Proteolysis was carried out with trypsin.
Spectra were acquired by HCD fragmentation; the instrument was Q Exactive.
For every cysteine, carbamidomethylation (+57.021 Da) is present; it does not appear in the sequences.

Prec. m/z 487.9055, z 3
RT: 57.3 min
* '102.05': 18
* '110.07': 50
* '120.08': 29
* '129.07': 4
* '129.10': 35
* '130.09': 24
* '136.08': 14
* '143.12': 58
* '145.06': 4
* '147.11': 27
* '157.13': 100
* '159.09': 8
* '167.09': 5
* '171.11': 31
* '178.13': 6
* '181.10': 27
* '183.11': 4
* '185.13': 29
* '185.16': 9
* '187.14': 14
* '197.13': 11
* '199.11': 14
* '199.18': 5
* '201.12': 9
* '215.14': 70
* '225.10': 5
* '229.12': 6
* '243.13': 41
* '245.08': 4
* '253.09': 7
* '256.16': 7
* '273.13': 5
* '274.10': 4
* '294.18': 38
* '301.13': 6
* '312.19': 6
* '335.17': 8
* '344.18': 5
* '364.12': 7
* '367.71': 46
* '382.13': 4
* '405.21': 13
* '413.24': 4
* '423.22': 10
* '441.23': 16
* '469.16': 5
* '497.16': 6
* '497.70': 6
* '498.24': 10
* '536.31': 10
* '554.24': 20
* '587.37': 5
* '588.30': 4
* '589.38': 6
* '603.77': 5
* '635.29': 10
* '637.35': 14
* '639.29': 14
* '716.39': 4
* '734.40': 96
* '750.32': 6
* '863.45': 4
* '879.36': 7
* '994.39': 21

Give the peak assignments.
immonium E 102.05
immonium H 110.07
y(1)-H2O 129.10
y(1)-NH3 130.09
immonium Y 136.08
y(1) 147.11
a(2) 157.13
b(2) 185.13
b(3) 256.16
y(3) 335.17
int EDH-H2O 364.12
int EDH 382.13
int DEDH 497.16
y(8)^2 497.70
y(4) 498.24
y(9)^2 554.24
y(10)^2 603.77
y(5) 635.29
y(11)^2 639.29
y(6) 750.32
y(7) 879.36
y(8) 994.39

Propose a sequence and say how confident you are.
  AIAVLDEDHYGMK, 0.99
Probable co-eluting peptide: IEPTLEFK [z=2] - b(2) 243.13, y(2) 294.18, y(3) 423.22, b(4) 441.23, y(4) 536.31, y(5) 637.35, y(6) 734.40, y(7) 863.45